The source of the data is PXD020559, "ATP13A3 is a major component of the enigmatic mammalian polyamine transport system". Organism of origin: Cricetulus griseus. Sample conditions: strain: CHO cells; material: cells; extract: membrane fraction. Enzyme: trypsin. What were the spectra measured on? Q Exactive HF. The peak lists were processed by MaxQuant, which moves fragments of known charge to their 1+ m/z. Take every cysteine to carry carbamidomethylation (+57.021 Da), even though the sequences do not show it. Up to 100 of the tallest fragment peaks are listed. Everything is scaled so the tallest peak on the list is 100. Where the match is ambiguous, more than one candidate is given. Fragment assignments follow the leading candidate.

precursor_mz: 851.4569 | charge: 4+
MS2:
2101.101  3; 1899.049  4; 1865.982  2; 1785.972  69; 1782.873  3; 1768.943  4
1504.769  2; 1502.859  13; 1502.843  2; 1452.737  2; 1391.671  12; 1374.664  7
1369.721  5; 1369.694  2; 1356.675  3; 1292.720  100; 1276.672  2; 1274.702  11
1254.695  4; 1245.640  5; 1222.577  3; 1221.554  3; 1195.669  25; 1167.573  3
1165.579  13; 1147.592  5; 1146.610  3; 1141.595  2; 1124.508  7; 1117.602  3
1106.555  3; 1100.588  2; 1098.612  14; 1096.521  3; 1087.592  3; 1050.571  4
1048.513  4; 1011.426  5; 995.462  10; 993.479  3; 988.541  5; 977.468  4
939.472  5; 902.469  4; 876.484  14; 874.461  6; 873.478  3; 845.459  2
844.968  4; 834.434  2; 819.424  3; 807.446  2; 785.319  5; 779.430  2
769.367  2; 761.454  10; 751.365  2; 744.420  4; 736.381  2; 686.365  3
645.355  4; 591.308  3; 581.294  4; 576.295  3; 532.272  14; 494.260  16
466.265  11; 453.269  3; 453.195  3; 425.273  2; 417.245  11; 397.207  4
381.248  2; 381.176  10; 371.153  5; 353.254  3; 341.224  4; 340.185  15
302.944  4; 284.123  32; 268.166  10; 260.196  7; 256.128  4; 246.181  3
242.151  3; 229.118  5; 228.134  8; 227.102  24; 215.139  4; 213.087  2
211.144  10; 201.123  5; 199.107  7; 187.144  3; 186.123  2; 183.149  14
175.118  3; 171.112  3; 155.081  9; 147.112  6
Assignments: {"y12": 1292.72, "y17": 1785.97, "int(PGE)": 284.12, "y11": 1195.67, "int(PE)": 227.10, "int(PGEPL)": 494.26, "int(PEL)": 340.19, "int(IP-CO)": 183.15, "y5": 532.27, "y10": 1098.61, "y14": 1502.86, "b12": 1165.58, "b14": 1391.67, "y12-H2O": 1274.70, "y4": 417.25, "int(PLPTG)": 466.27, "int(PGEP)": 381.18, "int(IP)": 211.14, "b3": 268.17, "int(PG)": 155.08, "int(PT)": 199.11, "y1": 147.11, "int(EV)": 229.12, "int(EV-CO)": 201.12, "b10": 939.47, "y18": 1899.05, "y17-NH3": 1768.94, "y6": 645.36, "y16 2+": 844.97, "int(PTG)": 256.13, "int(PLPTGD)": 581.29, "int(LPGE)": 397.21, "y7": 744.42, "int(PEPE)": 453.20, "y8": 873.48, "a4": 353.25, "y2": 246.18, "b2": 171.11, "int(PELL)": 453.27, "b4": 381.25, "b9-H2O": 834.43, "y15-H2O 2+": 807.45, "b15": 1504.77}
ID: GIPLPTGDTSPEPELLPGEPLPPPKEVIN[+0.9840]GNVK 0.98
Elemental formula: C154H248N36O50 | Calculated monoisotopic mass: 3401.7970 Da | Mass error: +0.4 ppm | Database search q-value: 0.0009 | Species: Cricetulus griseus | Observed mass: 3401.798 Da | Stretches of unproven order: G1-I2, P5-S10, P11-E12, P13-E14, G18-E19, P20-L21, P24-K25, G30-N31